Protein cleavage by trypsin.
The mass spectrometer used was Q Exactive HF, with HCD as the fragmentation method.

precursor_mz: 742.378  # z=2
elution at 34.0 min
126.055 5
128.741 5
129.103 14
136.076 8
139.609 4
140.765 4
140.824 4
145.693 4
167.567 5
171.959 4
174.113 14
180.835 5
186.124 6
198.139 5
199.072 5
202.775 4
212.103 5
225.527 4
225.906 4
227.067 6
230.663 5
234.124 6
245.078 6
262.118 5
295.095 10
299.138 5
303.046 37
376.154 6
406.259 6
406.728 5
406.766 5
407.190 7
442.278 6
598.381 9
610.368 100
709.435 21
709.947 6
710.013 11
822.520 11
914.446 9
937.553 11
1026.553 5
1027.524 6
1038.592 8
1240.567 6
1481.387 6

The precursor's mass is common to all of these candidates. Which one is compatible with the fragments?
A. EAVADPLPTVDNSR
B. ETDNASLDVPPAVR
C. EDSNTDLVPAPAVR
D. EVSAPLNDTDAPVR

The answer is EDSNTDLVPAPAVR, option C. A count of matched b and y ions gives 0 for A, 1 for B, 7 for C and 1 for D.

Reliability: 0.99
Matched peaks: 227.067 = b2-H2O, 245.078 = b2, 442.278 = y4, 610.368 = y6, 709.435 = y7, 822.520 = y8, 937.553 = y9, 1038.592 = y10